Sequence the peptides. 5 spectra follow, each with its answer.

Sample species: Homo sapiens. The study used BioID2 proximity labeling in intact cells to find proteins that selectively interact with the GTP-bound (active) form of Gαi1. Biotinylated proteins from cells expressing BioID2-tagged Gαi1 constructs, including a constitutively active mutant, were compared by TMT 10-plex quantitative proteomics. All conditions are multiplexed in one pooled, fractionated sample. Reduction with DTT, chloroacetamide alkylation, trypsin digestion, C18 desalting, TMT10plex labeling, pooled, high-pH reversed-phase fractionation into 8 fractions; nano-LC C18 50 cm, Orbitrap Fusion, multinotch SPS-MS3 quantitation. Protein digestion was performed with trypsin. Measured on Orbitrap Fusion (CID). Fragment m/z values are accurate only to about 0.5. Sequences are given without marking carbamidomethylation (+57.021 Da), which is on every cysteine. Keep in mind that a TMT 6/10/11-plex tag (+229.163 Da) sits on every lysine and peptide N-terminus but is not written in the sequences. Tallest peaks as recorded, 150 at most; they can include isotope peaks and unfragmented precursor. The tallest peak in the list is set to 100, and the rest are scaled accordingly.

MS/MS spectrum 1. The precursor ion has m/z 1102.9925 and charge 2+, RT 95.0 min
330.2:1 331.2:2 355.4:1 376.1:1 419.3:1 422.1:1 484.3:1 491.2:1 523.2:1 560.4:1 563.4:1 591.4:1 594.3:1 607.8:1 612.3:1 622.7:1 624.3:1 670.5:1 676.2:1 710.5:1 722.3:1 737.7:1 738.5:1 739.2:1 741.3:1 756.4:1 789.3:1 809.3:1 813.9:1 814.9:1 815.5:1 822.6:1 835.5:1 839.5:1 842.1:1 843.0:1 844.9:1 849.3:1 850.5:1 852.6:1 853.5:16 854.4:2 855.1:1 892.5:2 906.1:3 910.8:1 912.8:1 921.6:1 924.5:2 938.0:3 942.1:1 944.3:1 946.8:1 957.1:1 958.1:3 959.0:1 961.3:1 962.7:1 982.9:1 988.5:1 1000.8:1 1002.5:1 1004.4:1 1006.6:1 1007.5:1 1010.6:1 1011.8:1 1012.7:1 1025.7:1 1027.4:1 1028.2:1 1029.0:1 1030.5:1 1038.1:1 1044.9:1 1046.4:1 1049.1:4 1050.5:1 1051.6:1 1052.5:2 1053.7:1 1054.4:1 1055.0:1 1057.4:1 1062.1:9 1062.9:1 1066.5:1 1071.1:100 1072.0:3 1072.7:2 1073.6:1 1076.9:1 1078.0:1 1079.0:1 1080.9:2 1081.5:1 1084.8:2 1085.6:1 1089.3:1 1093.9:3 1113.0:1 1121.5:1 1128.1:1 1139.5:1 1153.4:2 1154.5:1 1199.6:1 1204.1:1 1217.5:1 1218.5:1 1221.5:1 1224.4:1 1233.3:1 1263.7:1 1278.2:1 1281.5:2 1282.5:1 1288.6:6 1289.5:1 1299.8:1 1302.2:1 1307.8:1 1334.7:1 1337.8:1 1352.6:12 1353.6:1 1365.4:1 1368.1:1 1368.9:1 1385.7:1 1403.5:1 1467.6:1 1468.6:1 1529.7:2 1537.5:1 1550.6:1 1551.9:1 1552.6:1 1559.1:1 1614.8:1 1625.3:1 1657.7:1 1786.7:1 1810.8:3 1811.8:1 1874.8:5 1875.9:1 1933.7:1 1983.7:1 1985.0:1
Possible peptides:
- TPYFDAGASCTEQEM(ox)PR | confident
PTMs: oxidation on M15; Calculated mass: 2203.9717 Da; Bonds covered: 3 of 16
Labelled peaks:
853.5 b5
854.4 b5 isotope
924.5 b6
938.0 y16^2
1093.9 precursor-H2O^2
1352.6 y12
1353.6 y12 isotope
1874.8 y16
1875.9 y16 isotope

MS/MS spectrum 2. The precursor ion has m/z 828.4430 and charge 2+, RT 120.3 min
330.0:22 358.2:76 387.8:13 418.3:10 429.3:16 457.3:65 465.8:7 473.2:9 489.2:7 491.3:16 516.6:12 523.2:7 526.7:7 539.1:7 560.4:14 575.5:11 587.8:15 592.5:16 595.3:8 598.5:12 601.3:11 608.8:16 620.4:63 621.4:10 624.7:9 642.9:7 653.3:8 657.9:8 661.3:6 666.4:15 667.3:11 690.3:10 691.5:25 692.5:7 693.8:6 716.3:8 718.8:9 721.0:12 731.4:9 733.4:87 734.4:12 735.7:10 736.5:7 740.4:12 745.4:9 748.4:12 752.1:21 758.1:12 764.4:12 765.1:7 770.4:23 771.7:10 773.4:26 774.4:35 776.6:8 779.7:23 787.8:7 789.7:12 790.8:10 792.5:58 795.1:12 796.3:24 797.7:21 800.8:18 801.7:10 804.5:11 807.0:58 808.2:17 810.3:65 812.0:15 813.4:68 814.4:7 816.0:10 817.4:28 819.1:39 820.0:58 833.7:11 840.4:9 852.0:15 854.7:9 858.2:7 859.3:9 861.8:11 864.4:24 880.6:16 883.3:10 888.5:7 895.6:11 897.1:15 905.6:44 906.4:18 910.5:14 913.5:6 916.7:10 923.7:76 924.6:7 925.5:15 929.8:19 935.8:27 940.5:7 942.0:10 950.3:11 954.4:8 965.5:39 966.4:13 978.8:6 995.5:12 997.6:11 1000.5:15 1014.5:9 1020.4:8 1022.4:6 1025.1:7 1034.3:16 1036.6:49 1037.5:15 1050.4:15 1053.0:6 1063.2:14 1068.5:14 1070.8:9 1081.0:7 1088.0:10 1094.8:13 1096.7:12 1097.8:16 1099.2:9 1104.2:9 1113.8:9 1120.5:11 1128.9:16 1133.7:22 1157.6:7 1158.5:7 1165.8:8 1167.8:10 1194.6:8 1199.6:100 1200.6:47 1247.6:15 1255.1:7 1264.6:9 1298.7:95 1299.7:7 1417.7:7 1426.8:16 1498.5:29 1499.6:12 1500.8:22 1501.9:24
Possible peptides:
- QVYATMPINSFR | confident
PTMs: only the fixed ones; Calculated mass: 1654.8704 Da; Bonds covered: 8 of 11
Labelled peaks:
358.2 b1
429.3 a2
457.3 b2
523.2 y4
592.5 a3
620.4 b3
621.4 b3 isotope
691.5 b4
692.5 b4 isotope
733.4 y6
734.4 y6 isotope
774.4 b5-H2O
792.5 b5
819.1 precursor-H2O^2
864.4 y7
965.5 y8
966.4 y8 isotope
1036.6 y9
1037.5 y9 isotope
1133.7 b8
1199.6 y10
1200.6 y10 isotope
1247.6 b9
1298.7 y11
1299.7 y11 isotope

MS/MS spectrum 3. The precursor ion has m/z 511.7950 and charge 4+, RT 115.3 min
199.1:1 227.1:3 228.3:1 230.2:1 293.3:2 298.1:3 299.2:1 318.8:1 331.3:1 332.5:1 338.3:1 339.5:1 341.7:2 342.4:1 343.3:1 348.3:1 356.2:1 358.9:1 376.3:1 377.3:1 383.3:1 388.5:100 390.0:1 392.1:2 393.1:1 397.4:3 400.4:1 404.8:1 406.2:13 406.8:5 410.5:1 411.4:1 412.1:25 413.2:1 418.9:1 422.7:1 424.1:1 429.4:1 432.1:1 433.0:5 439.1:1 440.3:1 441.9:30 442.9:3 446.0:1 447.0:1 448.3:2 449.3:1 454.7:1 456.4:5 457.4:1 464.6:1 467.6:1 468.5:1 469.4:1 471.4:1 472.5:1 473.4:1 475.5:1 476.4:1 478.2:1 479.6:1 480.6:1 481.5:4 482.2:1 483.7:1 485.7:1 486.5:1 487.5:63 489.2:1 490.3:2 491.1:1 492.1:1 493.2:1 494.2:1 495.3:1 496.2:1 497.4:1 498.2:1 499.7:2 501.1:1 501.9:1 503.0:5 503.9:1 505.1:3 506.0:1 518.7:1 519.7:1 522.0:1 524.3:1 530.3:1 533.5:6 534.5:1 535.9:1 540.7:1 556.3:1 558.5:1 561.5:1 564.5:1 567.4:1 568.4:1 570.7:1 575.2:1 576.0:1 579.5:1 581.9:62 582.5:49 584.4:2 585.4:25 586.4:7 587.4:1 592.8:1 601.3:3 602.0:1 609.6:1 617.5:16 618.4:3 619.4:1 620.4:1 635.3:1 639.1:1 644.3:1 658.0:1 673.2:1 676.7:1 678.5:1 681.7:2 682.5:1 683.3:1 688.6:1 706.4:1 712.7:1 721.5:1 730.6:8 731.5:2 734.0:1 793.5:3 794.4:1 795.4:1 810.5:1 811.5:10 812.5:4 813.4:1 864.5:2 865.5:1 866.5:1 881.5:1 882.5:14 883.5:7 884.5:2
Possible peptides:
- LLEPEAPGLCRPPLPR | confident
PTMs: only the fixed ones; Calculated mass: 2043.1502 Da; Bonds covered: 7 of 15
Labelled peaks:
388.5 y10^3
412.1 y11^3
441.9 b6^2
448.3 y7^2
456.4 b2
457.4 b2 isotope
487.5 y13^3
505.1 y8^2
533.5 y9^2
581.9 y10^2
585.4 b3
586.4 b3 isotope
617.5 y11^2
730.6 y13^2
793.5 b5-H2O
794.4 b5-H2O isotope
811.5 b5
812.5 b5 isotope
882.5 b6
883.5 b6 isotope

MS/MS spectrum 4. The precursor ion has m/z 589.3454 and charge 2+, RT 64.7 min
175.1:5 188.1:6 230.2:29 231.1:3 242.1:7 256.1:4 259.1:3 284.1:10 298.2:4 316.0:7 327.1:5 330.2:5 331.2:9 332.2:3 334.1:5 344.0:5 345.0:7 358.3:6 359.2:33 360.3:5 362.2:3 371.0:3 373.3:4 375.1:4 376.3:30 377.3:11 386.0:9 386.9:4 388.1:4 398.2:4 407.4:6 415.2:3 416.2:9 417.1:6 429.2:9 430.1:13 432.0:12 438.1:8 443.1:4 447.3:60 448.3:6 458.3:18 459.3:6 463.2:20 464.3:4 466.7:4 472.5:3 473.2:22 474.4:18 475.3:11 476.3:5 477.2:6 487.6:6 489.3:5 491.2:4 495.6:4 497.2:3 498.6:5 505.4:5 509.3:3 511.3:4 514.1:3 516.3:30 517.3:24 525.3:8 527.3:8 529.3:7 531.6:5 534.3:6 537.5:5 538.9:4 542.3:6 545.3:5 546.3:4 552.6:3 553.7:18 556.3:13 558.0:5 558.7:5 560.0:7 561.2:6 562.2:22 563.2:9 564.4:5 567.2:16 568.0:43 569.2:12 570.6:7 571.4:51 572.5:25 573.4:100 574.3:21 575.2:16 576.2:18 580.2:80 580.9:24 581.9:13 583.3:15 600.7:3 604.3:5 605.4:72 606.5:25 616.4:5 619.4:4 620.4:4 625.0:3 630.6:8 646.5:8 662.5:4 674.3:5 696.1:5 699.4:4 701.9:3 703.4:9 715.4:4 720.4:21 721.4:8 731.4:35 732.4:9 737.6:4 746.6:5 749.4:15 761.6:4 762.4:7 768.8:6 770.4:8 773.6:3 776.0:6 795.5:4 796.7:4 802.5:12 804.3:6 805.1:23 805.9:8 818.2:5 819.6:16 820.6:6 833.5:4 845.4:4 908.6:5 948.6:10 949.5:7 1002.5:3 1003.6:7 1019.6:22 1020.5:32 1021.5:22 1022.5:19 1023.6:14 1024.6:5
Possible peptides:
- EVDGTAK | probable
PTMs: only the fixed ones; Calculated mass: 1176.6756 Da; Bonds covered: 5 of 6
Labelled peaks:
331.2 a1
358.3 y1-H2O
359.2 b1
360.3 b1 isotope
376.3 y1
377.3 y1 isotope
447.3 y2
448.3 y2 isotope
458.3 b2
459.3 b2 isotope
545.3 a3
573.4 b3
574.3 b3 isotope
580.2 precursor-H2O^2
605.4 y4
606.5 y4 isotope
703.4 y5-NH3 or a5
720.4 y5
721.4 y5 isotope
731.4 b5
732.4 b5 isotope
802.5 b6
819.6 y6
820.6 y6 isotope

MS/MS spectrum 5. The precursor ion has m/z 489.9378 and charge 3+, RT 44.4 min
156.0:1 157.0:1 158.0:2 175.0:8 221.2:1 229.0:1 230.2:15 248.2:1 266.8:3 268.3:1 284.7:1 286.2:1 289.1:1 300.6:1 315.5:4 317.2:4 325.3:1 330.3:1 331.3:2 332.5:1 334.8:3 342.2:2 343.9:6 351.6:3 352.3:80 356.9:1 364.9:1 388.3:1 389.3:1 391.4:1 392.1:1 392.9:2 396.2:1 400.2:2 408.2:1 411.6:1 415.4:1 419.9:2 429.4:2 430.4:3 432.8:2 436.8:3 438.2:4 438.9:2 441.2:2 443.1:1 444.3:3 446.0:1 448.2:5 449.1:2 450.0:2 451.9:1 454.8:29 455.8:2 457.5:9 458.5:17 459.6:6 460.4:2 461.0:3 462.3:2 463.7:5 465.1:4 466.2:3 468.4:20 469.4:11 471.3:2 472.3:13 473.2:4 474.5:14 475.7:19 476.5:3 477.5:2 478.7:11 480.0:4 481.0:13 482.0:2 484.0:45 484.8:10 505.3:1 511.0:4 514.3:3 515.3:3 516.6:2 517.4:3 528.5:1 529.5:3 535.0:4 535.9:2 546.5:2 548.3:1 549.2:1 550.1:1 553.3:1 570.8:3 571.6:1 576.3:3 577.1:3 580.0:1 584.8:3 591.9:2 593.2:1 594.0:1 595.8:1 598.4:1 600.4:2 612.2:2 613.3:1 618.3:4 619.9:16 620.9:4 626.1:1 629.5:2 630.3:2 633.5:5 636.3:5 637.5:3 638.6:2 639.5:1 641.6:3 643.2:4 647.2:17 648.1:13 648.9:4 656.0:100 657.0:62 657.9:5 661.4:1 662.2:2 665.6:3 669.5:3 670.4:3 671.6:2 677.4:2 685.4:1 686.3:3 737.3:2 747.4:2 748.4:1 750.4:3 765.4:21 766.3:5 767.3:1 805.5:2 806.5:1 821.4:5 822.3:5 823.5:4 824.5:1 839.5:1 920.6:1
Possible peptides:
- SMSTEGNKR | confident
PTMs: only the fixed ones; Calculated mass: 1466.7917 Da; Bonds covered: 5 of 8
Labelled peaks:
175.0 y1
317.2 b1
352.3 y4^2
448.2 b2
458.5 y6-H2O^2
484.0 precursor-H2O^3
636.3 b4
637.5 b4 isotope
647.2 b8^2
765.4 b5
766.3 b5 isotope